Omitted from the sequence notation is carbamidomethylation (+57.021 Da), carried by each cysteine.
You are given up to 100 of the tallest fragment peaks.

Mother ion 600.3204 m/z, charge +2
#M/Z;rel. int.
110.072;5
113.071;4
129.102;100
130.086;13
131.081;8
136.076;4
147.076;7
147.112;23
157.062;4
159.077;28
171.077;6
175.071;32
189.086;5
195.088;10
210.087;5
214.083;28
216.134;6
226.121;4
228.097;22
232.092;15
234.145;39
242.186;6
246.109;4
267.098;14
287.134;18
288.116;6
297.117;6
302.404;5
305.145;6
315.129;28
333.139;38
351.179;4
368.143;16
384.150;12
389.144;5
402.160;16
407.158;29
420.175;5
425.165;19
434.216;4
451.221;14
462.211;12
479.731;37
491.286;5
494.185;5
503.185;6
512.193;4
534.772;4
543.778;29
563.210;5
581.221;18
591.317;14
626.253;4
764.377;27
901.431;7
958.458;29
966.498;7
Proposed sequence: LKGHGSEASVSK - 99%
Chemical formula: C50H86N16O18; Error: -3.6 ppm; Bond coverage: 8 of 11; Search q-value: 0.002
Fragment ions:
imm H 110.07
y1-H2O 129.10
y1-NH3 130.09
y1 147.11
y2-H2O 216.13
y2 234.15
b2 242.19
internal SEA 288.12
b9++ 434.22
y9++ 451.22
y10++ 479.73
y5 491.29
y11-H2O++ 534.77
y11++ 543.78
p-H2O++ 591.32
y8 764.38
y9 901.43
y10 958.46
b10 966.50

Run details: Organism(s): Mus musculus. The protease used was trypsin. The instrument was Q Exactive.